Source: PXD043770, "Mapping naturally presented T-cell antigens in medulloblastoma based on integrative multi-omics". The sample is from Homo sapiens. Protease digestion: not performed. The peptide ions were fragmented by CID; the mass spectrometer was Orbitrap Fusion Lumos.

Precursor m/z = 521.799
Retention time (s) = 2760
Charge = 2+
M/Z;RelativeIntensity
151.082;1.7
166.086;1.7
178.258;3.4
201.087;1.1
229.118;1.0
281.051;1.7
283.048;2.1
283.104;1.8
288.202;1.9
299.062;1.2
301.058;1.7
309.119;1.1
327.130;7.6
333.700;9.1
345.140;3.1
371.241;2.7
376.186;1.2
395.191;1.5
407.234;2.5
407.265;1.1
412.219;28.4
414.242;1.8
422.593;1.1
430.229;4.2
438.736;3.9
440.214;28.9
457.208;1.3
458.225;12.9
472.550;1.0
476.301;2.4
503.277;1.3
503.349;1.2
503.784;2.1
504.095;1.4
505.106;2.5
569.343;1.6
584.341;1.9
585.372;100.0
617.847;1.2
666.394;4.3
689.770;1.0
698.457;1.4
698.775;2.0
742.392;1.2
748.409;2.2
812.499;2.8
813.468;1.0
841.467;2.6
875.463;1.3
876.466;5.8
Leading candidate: ETNIPTVLR
Conf.: confident
Modifications: none
Formula: C45H79N13O15
Backbone bonds with an ion: 4 of 8
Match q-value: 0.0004
Protein match: AP-3 complex subunit beta-2 (AP3B2, Q13367)
Position in protein: 404-412
Taxon: Homo sapiens
Measured neutral mass: 1041.583 Da
Stretches of unproven order: E1-T2, P5-V7, L8-R9
Fragment assignments:
mz,ion
288.202,y2
327.130,b3-H2O
345.140,b3
430.229,a4
440.214,b4-H2O
458.225,b4
585.372,y5
698.457,y6
812.499,y7